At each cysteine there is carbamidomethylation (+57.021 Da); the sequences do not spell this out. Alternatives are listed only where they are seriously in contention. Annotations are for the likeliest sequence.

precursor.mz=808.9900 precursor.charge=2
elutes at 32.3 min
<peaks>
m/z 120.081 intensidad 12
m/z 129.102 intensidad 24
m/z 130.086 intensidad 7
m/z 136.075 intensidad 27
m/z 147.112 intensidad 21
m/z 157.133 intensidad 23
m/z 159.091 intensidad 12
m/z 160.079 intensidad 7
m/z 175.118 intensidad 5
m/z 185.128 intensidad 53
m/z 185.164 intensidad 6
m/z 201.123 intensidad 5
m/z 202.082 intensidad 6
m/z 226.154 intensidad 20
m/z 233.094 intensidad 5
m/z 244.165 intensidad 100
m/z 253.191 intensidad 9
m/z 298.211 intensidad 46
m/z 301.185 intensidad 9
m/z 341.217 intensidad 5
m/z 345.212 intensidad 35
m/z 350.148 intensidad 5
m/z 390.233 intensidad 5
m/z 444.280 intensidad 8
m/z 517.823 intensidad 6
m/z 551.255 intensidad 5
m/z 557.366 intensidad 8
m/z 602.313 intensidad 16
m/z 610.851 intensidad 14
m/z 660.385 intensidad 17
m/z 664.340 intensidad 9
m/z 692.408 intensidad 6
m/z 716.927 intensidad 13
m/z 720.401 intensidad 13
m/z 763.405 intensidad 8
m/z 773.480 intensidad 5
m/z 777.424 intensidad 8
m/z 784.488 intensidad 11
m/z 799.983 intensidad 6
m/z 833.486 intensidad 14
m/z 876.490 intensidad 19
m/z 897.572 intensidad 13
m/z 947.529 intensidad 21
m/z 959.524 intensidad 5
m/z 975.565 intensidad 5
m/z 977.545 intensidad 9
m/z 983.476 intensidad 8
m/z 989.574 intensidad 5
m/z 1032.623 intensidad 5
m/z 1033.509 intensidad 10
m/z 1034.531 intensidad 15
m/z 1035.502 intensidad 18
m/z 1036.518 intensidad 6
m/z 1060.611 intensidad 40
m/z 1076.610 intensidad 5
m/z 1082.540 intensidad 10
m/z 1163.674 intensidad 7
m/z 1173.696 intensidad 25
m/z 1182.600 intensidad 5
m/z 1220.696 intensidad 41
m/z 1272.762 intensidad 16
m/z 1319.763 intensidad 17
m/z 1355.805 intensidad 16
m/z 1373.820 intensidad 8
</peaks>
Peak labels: 147.112 [y1]; 244.165 [y2]; 345.212 [y3]; 444.280 [y4]; 557.366 [y5]; 784.488 [y7]; 897.572 [y8]; 517.823 [y9^2]; 1163.674 [y10]; 1220.696 [y11]; 610.851 [y11^2]; 1319.763 [y12]; 660.385 [y12^2]; 716.927 [y13^2]; 185.128 [b2]; 298.211 [b3]; 720.401 [b7]; 833.486 [b8]; 947.529 [b9]; 1060.611 [b10]; 1173.696 [b11]; 1272.762 [b12]; 1373.820 [b13]; 129.102 [y1-H2O]; 130.086 [y1-NH3]; 226.154 [y2-H2O]; 1355.805 [b13-H2O]; 157.133 [a2]; 692.408 [a7]; 1032.623 [a10]; 799.983 [parent-H2O^2]; 201.123 [VT internal]; 341.217 [LNI internal]
Putative IDs: {"ALLVGEHLNIIVTPK": "high"}
Monoisotopic mass: 1615.9661 Da
Error: -0.4 ppm
Intensity explained: 71%
Backbone bonds with an ion: 13 of 14
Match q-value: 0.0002
Source protein: Complement C5 (C5, P01031)
Protein's organism: Homo sapiens
Observed mass: 1615.965 Da
Residues whose order the peaks leave open: A1-L2

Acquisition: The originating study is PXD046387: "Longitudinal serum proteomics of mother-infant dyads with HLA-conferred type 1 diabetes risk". Material from Homo sapiens was analysed. Sample conditions: material: serum; clinical group: HLA-conferred type 1 diabetes risk; time: time of delivery. Proteolysis was carried out with trypsin. The instrument was Q Exactive HF, and the fragmentation method was HCD.